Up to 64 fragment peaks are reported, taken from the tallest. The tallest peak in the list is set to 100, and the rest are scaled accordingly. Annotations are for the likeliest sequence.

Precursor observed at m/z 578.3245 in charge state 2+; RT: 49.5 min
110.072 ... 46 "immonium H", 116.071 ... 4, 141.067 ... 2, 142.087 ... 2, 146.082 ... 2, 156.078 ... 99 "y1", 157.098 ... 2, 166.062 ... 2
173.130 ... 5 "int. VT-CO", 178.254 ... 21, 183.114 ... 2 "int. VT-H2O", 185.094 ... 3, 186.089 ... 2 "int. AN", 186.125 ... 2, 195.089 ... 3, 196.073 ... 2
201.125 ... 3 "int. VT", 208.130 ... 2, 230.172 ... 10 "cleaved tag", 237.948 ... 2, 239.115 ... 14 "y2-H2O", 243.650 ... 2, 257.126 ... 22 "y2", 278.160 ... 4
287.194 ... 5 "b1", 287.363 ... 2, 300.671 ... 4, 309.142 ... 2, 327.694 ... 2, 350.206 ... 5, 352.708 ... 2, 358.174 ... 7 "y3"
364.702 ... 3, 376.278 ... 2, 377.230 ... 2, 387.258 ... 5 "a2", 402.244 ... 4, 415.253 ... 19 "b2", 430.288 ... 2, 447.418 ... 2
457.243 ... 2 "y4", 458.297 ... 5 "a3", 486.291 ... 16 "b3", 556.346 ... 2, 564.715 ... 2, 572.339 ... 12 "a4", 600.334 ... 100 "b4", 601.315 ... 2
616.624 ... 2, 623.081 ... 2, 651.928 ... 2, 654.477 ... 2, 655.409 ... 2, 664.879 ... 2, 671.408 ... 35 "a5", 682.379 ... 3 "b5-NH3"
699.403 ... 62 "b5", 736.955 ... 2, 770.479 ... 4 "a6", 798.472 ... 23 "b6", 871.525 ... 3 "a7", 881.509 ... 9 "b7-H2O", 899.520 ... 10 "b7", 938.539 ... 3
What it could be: {"(+229.16)-GQANVVTTH": "99%"}
Mods: a TMT 6/10/11-plex tag on the N-terminus | Elemental formula: C46[13C]4H83N14[15N]O16 | Matched intensity: 83% | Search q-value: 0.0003 | Protein's organism: Desulfitobacterium hafniense | Termini: one end was not made by the enzyme

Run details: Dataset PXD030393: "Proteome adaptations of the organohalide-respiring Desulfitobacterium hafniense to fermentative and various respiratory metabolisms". This sample is of Desulfitobacterium hafniense DCB-2 origin. Recorded for this sample: strain: DCB-2; material: cells; extract: OFF-Gel peptide fraction; fraction: 10. The protease used was trypsin. Spectra from Orbitrap Fusion Lumos, fragmentation method HCD.